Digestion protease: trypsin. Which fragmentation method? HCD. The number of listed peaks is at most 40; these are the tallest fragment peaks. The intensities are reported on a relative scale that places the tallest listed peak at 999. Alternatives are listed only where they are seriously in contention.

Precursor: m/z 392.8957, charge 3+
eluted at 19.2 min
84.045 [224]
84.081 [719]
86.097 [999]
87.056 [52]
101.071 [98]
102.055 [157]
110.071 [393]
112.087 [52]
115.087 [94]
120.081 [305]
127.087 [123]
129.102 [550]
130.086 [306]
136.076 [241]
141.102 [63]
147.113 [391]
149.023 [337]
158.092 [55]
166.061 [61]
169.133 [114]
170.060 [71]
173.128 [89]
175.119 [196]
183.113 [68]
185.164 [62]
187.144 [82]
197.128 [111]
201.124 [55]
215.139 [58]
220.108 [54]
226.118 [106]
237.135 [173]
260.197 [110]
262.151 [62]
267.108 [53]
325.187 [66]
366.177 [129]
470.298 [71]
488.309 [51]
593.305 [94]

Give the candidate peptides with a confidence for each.
VHELGGPQVLK (0.99)

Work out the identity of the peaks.
147.113 = y1, 260.197 = y2, 237.135 = b2, 366.177 = b3, 593.305 = b6, 129.102 = y1-H2O, 130.086 = y1-NH3, 470.298 = y4-NH3, 325.187 = int PQV, 84.045 = imm. E-H2O, 84.081 = imm. K-NH3, 86.097 = imm. L/I, 101.071 = imm. Q, 102.055 = imm. E, 110.071 = imm. H

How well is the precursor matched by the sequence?
The computed m/z is 392.8960; the error is therefore -0.8 ppm.

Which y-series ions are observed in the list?
y1 and y2.

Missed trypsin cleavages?
Missed cleavages: none.

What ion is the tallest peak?
At m/z 86.097 the ion is imm. L/I, which denotes the immonium ion of leucine or isoleucine.